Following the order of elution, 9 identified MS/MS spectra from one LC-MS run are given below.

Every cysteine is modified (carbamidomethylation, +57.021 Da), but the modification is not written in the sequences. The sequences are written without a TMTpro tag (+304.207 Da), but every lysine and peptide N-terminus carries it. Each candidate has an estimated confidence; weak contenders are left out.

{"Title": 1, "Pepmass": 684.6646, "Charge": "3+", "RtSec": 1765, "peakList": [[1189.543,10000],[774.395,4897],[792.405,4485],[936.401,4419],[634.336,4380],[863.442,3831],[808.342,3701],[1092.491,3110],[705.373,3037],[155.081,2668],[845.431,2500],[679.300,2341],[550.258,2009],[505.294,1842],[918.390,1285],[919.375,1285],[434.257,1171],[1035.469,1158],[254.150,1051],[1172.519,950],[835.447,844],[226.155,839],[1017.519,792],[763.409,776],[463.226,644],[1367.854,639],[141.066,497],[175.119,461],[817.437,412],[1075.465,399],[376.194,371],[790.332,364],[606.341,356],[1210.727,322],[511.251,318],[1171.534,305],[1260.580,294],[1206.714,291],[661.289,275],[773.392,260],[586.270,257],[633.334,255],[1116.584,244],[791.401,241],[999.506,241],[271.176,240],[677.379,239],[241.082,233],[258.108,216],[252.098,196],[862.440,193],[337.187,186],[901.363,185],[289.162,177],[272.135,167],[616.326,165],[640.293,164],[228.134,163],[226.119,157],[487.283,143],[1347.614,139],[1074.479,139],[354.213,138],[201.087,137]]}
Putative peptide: EAEASAPGVQEESSSNR
Estimated probability: 99%
Interpreted peaks: 155.081 [internal PG] | 175.119 [y1] | 201.087 [internal AE] | 226.119 [internal APG] | 228.134 [internal VQ] | 254.150 [internal PGV] | 258.108 [internal QE] | 272.135 [y2-NH3] | 289.162 [y2] | 376.194 [y3] | 434.257 [b1] | 463.226 [y4] | 487.283 [b2-H2O] | 505.294 [b2] | 511.251 [internal PGVQE] | 550.258 [y5] | 586.270 [y11-H2O^2+] | 606.341 [a3] | 616.326 [b3-H2O] | 634.336 [b3] | 640.293 [internal PGVQEE] | 661.289 [y6-H2O] | 677.379 [a4] | 679.300 [y6] | 705.373 [b4] | 774.395 [b5-H2O] | 790.332 [y7-H2O] | 792.405 [b5] | 808.342 [y7] | 835.447 [a6] | 845.431 [b6-H2O] | 863.442 [b6] | 918.390 [y8-H2O] | 919.375 [y8-NH3] | 936.401 [y8] | 999.506 [b8-H2O] | 1017.519 [b8] | 1035.469 [y9] | 1074.479 [y10-H2O] | 1075.465 [y10-NH3] | 1092.491 [y10] | 1116.584 [b9] | 1171.534 [y11-H2O] | 1172.519 [y11-NH3] | 1189.543 [y11] | 1260.580 [y12] | 1347.614 [y13]

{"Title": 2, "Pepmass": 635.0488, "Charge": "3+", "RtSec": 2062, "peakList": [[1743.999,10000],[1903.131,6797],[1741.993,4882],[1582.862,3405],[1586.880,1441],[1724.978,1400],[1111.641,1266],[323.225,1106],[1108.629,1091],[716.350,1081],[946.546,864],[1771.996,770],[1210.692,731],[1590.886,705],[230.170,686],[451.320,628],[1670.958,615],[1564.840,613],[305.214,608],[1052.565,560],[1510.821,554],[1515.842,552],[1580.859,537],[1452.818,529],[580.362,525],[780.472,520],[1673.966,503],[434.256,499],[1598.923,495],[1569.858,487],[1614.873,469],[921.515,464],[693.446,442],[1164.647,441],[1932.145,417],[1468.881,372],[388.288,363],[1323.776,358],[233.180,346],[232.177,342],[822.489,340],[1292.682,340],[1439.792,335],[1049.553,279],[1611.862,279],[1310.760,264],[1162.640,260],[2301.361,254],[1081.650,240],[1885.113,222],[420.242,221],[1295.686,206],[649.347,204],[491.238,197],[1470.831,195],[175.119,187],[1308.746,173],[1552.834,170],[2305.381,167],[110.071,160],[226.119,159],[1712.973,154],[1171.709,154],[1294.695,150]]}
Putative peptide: ESQKEIEK
Estimated probability: 90%
Interpreted peaks: 305.214 [intact tag] | 434.256 [b1] | 451.320 [y1] | 580.362 [y2] | 649.347 [b3] | 693.446 [y3] | 822.489 [y4] | 1081.650 [b4] | 1210.692 [b5] | 1323.776 [b6] | 1452.818 [b7] | 1903.131 [precursor]

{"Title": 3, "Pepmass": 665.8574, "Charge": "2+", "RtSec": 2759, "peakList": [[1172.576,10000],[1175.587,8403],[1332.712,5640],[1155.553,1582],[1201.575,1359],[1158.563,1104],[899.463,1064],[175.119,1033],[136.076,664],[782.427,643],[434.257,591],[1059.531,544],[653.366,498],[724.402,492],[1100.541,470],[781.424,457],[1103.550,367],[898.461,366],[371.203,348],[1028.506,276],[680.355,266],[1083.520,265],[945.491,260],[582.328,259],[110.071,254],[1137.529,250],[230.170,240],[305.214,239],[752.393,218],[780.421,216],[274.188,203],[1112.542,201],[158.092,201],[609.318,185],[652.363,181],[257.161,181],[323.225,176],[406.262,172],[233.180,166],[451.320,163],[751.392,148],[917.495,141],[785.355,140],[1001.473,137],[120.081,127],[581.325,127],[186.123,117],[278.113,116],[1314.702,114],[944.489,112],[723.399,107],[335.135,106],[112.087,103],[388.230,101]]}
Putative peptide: EFAAGYNVR
Estimated probability: 90%
Interpreted peaks: 112.087 [imm R-NH3] | 120.081 [imm F] | 136.076 [imm Y] | 158.092 [y1-NH3] | 175.119 [y1] | 257.161 [y2-NH3] | 274.188 [y2] | 305.214 [intact tag] | 371.203 [y3-NH3] | 388.230 [y3] | 406.262 [a1] | 434.257 [b1] | 581.325 [b2] | 652.363 [b3] | 723.399 [b4] | 780.421 [b5]

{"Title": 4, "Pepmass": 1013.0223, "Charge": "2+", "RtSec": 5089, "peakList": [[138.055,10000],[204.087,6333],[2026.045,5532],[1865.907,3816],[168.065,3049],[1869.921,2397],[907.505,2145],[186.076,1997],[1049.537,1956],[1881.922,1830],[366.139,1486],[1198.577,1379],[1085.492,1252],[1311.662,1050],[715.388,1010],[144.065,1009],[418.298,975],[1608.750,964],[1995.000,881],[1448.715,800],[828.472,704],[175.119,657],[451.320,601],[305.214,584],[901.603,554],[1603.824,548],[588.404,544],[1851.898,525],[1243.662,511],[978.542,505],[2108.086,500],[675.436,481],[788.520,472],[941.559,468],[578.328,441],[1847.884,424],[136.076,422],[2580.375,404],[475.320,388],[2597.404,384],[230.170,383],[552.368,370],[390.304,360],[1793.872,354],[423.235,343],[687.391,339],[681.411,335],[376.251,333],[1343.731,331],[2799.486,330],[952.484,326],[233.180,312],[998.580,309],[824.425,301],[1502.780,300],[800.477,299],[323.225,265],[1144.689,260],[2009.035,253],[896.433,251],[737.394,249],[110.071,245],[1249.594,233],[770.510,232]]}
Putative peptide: LCHLLGMNVMEFTR
Estimated probability: 90%
Interpreted peaks: 110.071 [imm H] | 175.119 [y1] | 305.214 [intact tag] | 390.304 [a1] | 418.298 [b1] | 423.235 [y3] | 578.328 [b2] | 687.391 [a3] | 715.388 [b3] | 737.394 [b10^2+] | 800.477 [a4] | 828.472 [b4] | 896.433 [y7] | 941.559 [b5] | 998.580 [b6] | 1243.662 [b8]

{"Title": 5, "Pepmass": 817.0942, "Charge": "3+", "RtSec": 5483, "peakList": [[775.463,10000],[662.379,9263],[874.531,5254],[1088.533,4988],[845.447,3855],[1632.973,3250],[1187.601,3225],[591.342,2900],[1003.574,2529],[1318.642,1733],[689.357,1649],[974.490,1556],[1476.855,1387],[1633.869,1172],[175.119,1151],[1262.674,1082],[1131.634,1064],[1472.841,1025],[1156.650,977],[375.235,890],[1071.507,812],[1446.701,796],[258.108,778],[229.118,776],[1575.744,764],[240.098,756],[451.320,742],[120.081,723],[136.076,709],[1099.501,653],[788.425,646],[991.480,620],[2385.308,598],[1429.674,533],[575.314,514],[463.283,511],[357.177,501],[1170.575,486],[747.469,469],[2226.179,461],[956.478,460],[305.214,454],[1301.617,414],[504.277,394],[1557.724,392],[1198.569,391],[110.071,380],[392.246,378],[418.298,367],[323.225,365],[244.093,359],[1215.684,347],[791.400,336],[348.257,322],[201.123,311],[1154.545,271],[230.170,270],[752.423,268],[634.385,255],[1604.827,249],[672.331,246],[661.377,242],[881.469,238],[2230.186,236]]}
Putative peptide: SAQALVEQMVNEGVNAESIR
Estimated probability: 99%
Interpreted peaks: 175.119 [y1] | 201.123 [internal SI] | 229.118 [internal VE] | 240.098 [internal EQ-H2O] | 244.093 [internal NE] | 258.108 [internal EQ] | 305.214 [intact tag] | 357.177 [internal VEQ] | 375.235 [y3] | 392.246 [b1] | 463.283 [b2] | 504.277 [y4] | 575.314 [y5] | 591.342 [b3] | 634.385 [a4] | 662.379 [b4] | 672.331 [y6-NH3] | 689.357 [y6] | 747.469 [a5] | 775.463 [b5] | 788.425 [y7] | 845.447 [y8] | 874.531 [b6] | 956.478 [y9-H2O] | 974.490 [y9] | 1003.574 [b7] | 1071.507 [y10-NH3] | 1088.533 [y10] | 1131.634 [b8] | 1170.575 [y11-NH3] | 1187.601 [y11] | 1262.674 [b9] | 1301.617 [y12-NH3] | 1318.642 [y12] | 1429.674 [y13-NH3] | 1446.701 [y13] | 1557.724 [y14-H2O] | 1575.744 [y14] | 1604.827 [b12]

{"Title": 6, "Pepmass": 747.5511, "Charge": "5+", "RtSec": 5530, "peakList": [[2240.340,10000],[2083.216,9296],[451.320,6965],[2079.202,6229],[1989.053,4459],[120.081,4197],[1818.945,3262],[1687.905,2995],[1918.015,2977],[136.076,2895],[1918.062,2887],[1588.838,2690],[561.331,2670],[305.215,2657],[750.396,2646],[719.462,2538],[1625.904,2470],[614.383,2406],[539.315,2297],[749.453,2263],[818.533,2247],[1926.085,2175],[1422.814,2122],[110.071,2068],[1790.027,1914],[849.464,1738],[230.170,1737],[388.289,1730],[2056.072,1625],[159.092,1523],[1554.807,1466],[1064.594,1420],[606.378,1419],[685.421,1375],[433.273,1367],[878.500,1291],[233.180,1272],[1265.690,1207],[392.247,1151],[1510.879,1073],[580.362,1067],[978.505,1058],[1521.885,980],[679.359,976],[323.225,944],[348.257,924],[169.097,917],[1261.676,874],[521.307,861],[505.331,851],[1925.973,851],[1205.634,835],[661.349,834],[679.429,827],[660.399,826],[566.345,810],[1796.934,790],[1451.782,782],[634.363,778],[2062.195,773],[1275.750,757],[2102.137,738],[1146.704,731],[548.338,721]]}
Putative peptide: EGTSAVENLNEMQCMWFQTECAQAYK
Estimated probability: 90%
Interpreted peaks: 120.081 [imm F] | 136.076 [imm Y] | 159.092 [imm W] | 305.215 [intact tag] | 451.320 [y1] | 614.383 [y2] | 661.349 [b4-H2O] | 679.359 [b4] | 685.421 [y3] | 750.396 [b5] | 849.464 [b6] | 978.505 [b7] | 1205.634 [b9]

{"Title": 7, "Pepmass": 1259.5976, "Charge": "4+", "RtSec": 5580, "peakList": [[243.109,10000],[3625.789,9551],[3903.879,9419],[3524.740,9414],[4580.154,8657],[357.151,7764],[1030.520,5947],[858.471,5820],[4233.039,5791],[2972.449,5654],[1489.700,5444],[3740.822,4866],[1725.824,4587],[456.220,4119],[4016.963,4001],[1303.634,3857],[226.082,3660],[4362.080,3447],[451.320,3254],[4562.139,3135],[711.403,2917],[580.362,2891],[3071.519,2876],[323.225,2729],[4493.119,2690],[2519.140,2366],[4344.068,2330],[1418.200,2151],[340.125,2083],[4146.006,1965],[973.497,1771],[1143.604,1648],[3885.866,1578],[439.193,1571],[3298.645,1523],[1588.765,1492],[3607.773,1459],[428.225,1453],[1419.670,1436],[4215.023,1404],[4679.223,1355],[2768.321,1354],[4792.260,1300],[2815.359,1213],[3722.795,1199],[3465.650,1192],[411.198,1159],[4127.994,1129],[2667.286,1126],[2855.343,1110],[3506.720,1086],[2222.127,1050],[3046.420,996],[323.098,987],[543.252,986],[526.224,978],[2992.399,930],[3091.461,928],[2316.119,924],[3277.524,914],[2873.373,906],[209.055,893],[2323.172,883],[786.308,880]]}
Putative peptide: NQNVSMESEIYDTPENIVHGSGTQLFDHVADCLGDFMEK
Estimated probability: 90%
Interpreted peaks: 451.320 [y1] | 580.362 [y2] | 711.403 [y3] | 858.471 [y4] | 973.497 [y5] | 1030.520 [y6] | 1143.604 [y7] | 1303.634 [y8] | 1419.670 [b10-NH3] | 1489.700 [y10] | 1588.765 [y11] | 1725.824 [y12]

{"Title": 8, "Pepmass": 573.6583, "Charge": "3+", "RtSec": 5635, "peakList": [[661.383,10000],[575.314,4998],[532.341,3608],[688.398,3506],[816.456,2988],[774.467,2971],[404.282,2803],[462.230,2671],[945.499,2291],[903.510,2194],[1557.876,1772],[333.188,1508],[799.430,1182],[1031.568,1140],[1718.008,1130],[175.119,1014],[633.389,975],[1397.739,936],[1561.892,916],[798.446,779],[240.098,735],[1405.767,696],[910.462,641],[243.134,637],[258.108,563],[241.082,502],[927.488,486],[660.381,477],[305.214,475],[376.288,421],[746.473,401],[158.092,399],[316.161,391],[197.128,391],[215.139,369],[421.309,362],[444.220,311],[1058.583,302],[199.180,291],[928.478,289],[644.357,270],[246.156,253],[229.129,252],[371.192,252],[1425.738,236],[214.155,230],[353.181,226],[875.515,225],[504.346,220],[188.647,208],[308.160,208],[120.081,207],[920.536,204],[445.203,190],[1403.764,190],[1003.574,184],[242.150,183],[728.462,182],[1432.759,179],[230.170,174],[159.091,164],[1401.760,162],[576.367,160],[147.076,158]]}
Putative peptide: VQELEQLIESAR
Estimated probability: 99%
Interpreted peaks: 158.092 [y1-NH3] | 175.119 [y1] | 214.155 [internal QL-CO] | 215.139 [internal EL-CO] | 229.129 [y2-NH3] | 240.098 [internal QE-H2O] | 242.150 [internal QL] | 243.134 [internal EL] | 246.156 [y2] | 258.108 [internal QE] | 305.214 [intact tag] | 316.161 [y3-NH3] | 333.188 [y3] | 353.181 [internal QEL-H2O] | 371.192 [internal QEL] | 376.288 [a1] | 404.282 [b1] | 444.220 [y4-H2O] | 445.203 [y4-NH3] | 462.230 [y4] | 504.346 [a2] | 532.341 [b2] | 575.314 [y5] | 633.389 [a3] | 644.357 [b3-NH3] | 661.383 [b3] | 688.398 [y6] | 746.473 [a4] | 774.467 [b4] | 798.446 [y7-H2O] | 799.430 [y7-NH3] | 816.456 [y7] | 875.515 [a5] | 903.510 [b5] | 927.488 [y8-H2O] | 928.478 [y8-NH3] | 945.499 [y8] | 1003.574 [a6] | 1031.568 [b6] | 1058.583 [y9]

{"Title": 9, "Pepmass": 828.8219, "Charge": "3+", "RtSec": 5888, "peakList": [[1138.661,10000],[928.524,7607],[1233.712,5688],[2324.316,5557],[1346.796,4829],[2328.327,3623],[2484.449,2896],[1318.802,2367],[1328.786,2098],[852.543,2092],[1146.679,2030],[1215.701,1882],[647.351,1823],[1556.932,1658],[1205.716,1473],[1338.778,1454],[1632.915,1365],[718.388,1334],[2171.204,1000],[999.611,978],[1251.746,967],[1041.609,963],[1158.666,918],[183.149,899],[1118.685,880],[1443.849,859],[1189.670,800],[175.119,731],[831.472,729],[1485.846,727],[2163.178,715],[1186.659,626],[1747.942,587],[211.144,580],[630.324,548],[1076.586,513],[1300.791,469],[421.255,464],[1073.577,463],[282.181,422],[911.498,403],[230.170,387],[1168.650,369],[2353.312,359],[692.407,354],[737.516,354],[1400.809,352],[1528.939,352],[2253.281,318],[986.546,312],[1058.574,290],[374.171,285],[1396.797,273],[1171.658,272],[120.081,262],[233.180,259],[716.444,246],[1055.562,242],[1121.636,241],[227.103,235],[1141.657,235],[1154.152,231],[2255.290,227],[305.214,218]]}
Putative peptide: KDFFSLPLPLAPEFVR
Estimated probability: 99%
Interpreted peaks: 120.081 [imm F] | 175.119 [y1] | 183.149 [internal LP-CO] | 211.144 [internal LP] | 227.103 [internal PE] | 282.181 [internal PLA] | 305.214 [intact tag] | 374.171 [internal PEF] | 421.255 [y3] | 630.324 [y5-NH3] | 647.351 [y5] | 718.388 [y6] | 737.516 [b1] | 831.472 [y7] | 852.543 [b2] | 911.498 [y8-NH3] | 928.524 [y8] | 999.611 [b3] | 1041.609 [y9] | 1118.685 [a4] | 1121.636 [y10-NH3] | 1138.661 [y10] | 1146.679 [b4] | 1205.716 [a5] | 1215.701 [b5-H2O] | 1233.712 [b5] | 1251.746 [y11] | 1318.802 [a6] | 1328.786 [b6-H2O] | 1338.778 [y12] | 1346.796 [b6] | 1443.849 [b7] | 1485.846 [y13] | 1528.939 [a8] | 1556.932 [b8] | 1632.915 [y14] | 1747.942 [y15] | 2484.449 [precursor]

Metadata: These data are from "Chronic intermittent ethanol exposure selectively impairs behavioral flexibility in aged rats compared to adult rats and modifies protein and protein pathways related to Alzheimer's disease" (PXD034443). Species of origin: Rattus norvegicus. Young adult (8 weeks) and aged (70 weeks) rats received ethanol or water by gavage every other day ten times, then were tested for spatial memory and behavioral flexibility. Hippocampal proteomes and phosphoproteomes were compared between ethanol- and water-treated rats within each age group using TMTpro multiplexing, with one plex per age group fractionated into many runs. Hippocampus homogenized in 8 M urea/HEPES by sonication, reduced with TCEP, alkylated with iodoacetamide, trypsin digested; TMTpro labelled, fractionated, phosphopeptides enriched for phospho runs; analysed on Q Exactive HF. Sample conditions: material: hippocampus; time: aged (70 weeks old at start); tmt mix: ethanol gavage and water gavage rats; fraction: 23. Digestion: trypsin. Acquisition was done on Q Exactive HF.